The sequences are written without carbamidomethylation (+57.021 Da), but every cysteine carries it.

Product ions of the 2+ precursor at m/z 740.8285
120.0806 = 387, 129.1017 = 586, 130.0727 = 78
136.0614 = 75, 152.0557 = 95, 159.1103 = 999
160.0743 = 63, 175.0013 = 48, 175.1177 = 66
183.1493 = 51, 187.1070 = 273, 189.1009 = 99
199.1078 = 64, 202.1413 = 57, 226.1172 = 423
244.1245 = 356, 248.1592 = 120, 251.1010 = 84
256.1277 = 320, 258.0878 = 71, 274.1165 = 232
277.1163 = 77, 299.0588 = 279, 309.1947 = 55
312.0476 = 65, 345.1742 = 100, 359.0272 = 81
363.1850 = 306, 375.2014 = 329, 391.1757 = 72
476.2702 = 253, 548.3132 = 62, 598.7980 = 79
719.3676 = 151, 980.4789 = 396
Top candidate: SVS(+79.97)FGGFGWIDKT
Assignment confidence: high
Elemental formula: C66H94N15O22P; Calculated mass: 1479.6435 Da; Precursor error: -0.7 ppm; Share of listed intensity explained: 49%; Backbone bonds with an ion: 6 of 12; Protein: Rap1 GTPase-activating protein 2 (RAP1GAP2, Q684P5); Observed mass: 1479.642 Da; Order not shown by the fragments: S1-V2, S3-F4, G5-F7, G8-W9, K12-T13
Explained peaks: 120.0806 = imm F | 159.1103 = a2 | 187.1070 = b2 | 248.1592 = y2 | 256.1277 = b3-H3PO4 | 345.1742 = y3-H2O | 363.1850 = y3 | 391.1757 = internal-FGW | 476.2702 = y4 | 719.3676 = y6 | 980.4789 = y9

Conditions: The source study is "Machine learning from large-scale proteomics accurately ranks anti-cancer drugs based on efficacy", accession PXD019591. The sample was sourced from Homo sapiens. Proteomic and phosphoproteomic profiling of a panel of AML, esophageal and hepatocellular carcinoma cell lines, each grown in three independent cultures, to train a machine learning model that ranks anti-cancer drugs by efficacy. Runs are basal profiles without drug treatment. Recorded for this sample: material: cancer cell line. The digest was prepared with trypsin. Instrument used: Q Exactive Plus.